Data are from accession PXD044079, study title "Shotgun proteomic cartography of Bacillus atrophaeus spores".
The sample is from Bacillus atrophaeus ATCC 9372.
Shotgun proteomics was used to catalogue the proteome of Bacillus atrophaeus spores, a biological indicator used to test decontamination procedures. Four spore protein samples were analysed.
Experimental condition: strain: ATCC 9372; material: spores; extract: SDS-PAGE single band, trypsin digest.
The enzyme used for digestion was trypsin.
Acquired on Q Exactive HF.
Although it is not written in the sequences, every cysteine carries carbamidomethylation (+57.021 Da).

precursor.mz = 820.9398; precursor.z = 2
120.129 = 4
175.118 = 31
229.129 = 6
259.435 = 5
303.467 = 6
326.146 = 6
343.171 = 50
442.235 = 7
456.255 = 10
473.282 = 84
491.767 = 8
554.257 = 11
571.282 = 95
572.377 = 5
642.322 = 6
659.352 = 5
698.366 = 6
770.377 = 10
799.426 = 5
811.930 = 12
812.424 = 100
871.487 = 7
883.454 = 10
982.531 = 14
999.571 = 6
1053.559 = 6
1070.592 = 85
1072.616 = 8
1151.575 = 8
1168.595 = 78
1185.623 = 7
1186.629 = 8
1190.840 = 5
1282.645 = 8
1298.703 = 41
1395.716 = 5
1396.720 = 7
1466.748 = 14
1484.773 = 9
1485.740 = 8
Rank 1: RADLDAQLVADNIAR, 0.99
Monoisotopic mass: 1639.8642 Da
Error: +0.5 ppm
Backbone bonds with an ion: 13 of 14
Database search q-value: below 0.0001
Protein match: Small ribosomal subunit protein uS3 (rpsC, A0ABM5M3U0)
Residues: 107-121
Species: Bacillus atrophaeus
Observed mass: 1639.865 Da
Residues whose order the peaks leave open: A2-D3
Peak labels: y1+ (175.118); y2-NH3+ (229.129); b3-NH3+ (326.146); b3+ (343.171); b8++ (442.235); b4+ (456.255); y4+ (473.282); b9++ (491.767); b5-NH3+ (554.257); b5+ (571.282); b6+ (642.322); y6+ (659.352); b13++ (698.366); b7+ (770.377); p-H2O++ (811.930); p-NH3++ (812.424); y8+ (871.487); b8+ (883.454); b9+ (982.531); y9+ (999.571); b10+ (1053.559); y10+ (1070.592); b11-NH3+ (1151.575); b11+ (1168.595); y11+ (1185.623); y11+ M+1 (1186.629); b12+ (1282.645); y12+ (1298.703); b13+ (1395.716); y13-NH3+ (1396.720); b14+ (1466.748); y14+ (1484.773)